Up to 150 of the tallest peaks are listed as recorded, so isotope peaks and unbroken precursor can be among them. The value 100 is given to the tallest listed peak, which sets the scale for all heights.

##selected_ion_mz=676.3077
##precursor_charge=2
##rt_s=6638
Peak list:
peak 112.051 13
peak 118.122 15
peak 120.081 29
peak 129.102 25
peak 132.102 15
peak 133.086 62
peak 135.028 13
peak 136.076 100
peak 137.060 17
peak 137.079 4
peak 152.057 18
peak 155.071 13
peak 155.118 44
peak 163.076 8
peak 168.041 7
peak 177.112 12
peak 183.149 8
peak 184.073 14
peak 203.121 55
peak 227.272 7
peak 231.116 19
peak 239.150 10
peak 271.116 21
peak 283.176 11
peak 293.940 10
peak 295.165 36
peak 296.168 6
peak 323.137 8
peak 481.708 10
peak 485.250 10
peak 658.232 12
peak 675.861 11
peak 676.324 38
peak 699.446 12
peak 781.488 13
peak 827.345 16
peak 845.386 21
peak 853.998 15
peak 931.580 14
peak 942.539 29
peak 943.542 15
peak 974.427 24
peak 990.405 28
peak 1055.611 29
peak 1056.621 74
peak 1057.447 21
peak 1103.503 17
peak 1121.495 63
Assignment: VMFECDKGFYL (0.99)
Modifications: none | Chemical formula: C63H90N12O17S2 | Precursor error: +1.5 ppm | Source protein: Membrane cofactor protein (CD46, P15529) | Residues: 252-262 | Protein's organism: Homo sapiens | Precursor neutral mass: 1350.601 Da | Residues whose order the peaks leave open: V1-M2, C5-F9
Marked peaks:
- Imm-F, 120.081
- y1, 132.102
- Imm-Y, 136.076
- Imm-Y M+1, 137.079
- a2, 203.121
- b2, 231.116
- y2, 295.165
- y2 M+1, 296.168
- y7, 845.386
- y8, 974.427
- b9, 1057.447
- y9, 1121.495

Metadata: The sample was obtained from Homo sapiens. Sample details: material: primary tumor tissue (rectum); clinical group: rectum adenocarcinoma; extract: HLA class I peptides (W6/32 immunoprecipitation). The samples were not digested with a protease. Instrument for these spectra: Orbitrap Ascend.